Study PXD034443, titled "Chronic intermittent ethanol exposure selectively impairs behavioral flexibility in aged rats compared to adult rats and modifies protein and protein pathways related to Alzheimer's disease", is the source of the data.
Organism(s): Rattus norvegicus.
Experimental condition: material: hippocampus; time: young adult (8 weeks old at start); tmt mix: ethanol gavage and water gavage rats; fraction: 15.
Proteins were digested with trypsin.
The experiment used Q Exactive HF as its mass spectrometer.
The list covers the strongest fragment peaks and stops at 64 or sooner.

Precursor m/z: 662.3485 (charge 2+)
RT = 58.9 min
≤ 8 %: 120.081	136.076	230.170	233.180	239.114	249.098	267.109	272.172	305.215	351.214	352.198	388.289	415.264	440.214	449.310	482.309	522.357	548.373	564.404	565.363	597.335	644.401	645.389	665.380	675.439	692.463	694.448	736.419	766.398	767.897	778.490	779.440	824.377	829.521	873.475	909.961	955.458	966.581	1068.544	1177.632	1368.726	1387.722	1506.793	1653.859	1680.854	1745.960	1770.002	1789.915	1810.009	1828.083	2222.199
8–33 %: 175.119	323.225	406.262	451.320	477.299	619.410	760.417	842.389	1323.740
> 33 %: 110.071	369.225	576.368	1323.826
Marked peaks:
y3: 369.225
b3: 576.368
b1: 406.262
y1: 175.119
b2: 477.299
b5: 842.389
intact tag: 305.215
a3: 548.373
y3-H2O: 351.214
b5-H2O: 824.377
y2: 272.172
y4: 482.309
y3-NH3: 352.198
y5: 597.335
Peptide: (+304.21)-TAVC(+47.98)DIPPR (probable)
Elemental formula: C49[13C]7H95N13[15N]2O19S; Calculated mass: 1322.6825 Da; Share of listed intensity explained: 38%; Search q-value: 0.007; Neutral mass: 1322.682 Da; Residues the ladder does not order: none